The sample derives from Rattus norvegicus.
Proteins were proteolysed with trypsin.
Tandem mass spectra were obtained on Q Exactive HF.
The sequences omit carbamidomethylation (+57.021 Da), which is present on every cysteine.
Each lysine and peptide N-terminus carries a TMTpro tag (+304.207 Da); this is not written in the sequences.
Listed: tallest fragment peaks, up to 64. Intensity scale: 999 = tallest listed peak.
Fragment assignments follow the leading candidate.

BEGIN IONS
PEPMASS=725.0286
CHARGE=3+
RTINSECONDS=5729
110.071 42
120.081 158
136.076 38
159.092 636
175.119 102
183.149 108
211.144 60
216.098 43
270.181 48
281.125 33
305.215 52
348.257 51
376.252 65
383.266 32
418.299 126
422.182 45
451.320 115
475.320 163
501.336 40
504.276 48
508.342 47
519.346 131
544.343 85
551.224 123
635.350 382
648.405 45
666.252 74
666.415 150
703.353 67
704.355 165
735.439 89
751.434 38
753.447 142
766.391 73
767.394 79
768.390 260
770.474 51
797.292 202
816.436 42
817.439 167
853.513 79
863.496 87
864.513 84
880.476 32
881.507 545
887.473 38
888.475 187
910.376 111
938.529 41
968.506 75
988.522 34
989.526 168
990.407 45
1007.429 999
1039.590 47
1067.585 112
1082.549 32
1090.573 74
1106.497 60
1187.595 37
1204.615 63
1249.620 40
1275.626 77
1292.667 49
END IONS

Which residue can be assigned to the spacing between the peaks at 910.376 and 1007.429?
The difference is 97.053, which corresponds to proline (P), residue mass 97.053.

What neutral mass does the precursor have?
Applying (m/z − 1.00728) × 3 yields 2172.064 Da.

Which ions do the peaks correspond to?
| m/z | ion |
|---|---|
| 175.119 | y1 |
| 422.182 | y3 |
| 551.224 | y4 |
| 666.252 | y5 |
| 797.292 | y6 |
| 910.376 | y7 |
| 1007.429 | y8 |
| 1106.497 | y9 |
| 418.299 | b1 |
| 519.346 | b2 |
| 666.415 | b3 |
| 753.447 | b4 |
| 881.507 | b5 |
| 1067.585 | b6 |
| 990.407 | y8-NH3 |
| 501.336 | b2-H2O |
| 648.405 | b3-H2O |
| 735.439 | b4-H2O |
| 863.496 | b5-H2O |
| 853.513 | a5 |
| 1039.590 | a6 |
| 183.149 | PL-CO internal |
| 211.144 | PL internal |
| 216.098 | SQ internal |
| 120.081 | imm. F |
| 159.092 | imm. W |
| 305.215 | cleaved tag |

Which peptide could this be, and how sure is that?
ITFSQWVPLMDESCR (99%)

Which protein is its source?
Bifunctional epoxide hydrolase 2 (Ephx2, P80299), residues 58 to 72.

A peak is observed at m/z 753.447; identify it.
The signal at m/z 753.447 is annotated b4: the first 4 residues (ITFS), charge 1+.

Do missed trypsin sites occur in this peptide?
There are none.

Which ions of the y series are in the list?
y1, y3, y4, y5, y6, y7, y8 and y9.